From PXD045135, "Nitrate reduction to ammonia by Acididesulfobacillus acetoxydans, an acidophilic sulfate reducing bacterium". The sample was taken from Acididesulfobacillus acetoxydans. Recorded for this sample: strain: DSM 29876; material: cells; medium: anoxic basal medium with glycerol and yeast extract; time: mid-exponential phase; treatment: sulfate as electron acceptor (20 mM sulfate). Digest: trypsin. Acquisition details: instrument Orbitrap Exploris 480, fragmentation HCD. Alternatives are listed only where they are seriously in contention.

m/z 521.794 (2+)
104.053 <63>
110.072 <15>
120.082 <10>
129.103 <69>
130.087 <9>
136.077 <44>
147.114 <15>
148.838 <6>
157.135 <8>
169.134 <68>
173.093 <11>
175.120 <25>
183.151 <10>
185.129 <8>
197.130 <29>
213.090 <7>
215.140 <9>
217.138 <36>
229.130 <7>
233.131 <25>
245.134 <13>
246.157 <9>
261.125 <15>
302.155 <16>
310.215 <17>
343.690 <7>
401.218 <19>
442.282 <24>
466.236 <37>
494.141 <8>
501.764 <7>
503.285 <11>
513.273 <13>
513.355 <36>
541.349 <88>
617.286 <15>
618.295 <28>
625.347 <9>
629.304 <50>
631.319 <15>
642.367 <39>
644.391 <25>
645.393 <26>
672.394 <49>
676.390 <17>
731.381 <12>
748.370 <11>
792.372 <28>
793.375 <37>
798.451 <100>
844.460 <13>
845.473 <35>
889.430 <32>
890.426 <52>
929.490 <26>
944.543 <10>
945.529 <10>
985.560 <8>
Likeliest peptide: LMGVQLPER
Certainty: 99%
PTMs: none | Chemical formula: C45H79N13O13S | Calculated mass: 1041.5641 Da | Explained intensity: 25% | Bonds covered: 6 of 8 | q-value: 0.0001 | Protein: NADH-quinone oxidoreductase subunit D (nuoD, A0A8S0X0P8) | Protein positions: 87-95 | Protein's organism: Acididesulfobacillus acetoxydans | Observed mass: 1041.573 Da | Order taken from the database: Q5-L6, P7-E8
Assignments: {"y1": 175.120, "y7": 798.451, "y8": 929.490, "b2": 245.134, "b3": 302.155, "b4": 401.218, "b6": 642.367, "b6-NH3": 625.347, "a2": 217.138, "parent-NH3++": 513.273, "immonium M": 104.053}
Looks chimeric with: RITAVMPYYGYAR, charge 3, m/z 520.94; its peaks: y2 246.157, b4 442.282, b5 541.349, y5 629.304, b6 672.394, y6 792.372, y7 889.430